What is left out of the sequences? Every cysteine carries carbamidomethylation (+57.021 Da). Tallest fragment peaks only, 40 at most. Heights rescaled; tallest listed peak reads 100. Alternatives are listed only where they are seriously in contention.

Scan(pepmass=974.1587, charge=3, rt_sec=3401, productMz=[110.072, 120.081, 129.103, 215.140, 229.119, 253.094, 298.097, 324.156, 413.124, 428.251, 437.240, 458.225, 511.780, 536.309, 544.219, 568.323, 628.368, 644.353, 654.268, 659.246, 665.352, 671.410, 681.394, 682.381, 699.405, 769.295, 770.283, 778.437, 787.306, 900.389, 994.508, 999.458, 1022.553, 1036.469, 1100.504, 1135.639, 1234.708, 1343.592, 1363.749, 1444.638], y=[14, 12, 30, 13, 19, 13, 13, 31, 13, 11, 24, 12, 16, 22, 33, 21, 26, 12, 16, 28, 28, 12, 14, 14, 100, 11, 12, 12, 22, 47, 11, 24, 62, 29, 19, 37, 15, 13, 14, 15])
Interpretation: KLADSIAPPEIVEITDQTVLQDHCLD (weak, 50%); KLADSIAPPEIVELTDQTVLQDHCLD (weak, 50%)
I/L variants: identical fragment masses.
Fragment matches (first sequence): immonium H = 110.072, IT internal = 215.140, y2-H2O = 229.119, DH internal = 253.094, HC internal = 298.097, PPE internal = 324.156, DHC internal = 413.124, b4 = 428.251, PPEI internal = 437.240, ITDQ internal = 458.225, b10^2 = 511.780, PPEIV internal = 536.309, y4 = 544.219, b11^2 = 568.323, b6 = 628.368, y5 = 659.246, PPEIVE internal = 665.352, a7 = 671.410, b7-H2O = 681.394, b13^2 = 682.381, b7 = 699.405, y6-H2O = 769.295, y6-NH3 = 770.283, y6 = 787.306, y7 = 900.389, y8 = 999.458, b10 = 1022.553, y9 = 1100.504, b11 = 1135.639, b12 = 1234.708, y11 = 1343.592, b13 = 1363.749, y12 = 1444.638

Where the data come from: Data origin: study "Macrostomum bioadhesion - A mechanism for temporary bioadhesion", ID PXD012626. The origin of the sample is Macrostomum lignano. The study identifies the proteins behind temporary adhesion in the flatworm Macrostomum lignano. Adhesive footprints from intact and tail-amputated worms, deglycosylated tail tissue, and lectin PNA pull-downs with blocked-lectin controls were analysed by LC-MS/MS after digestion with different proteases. Sample details: strain: DV1; material: tail tissue; extract: deglycosylated. Protease for the digest: Lys-N. Instrument = Q Exactive; fragmentation = HCD.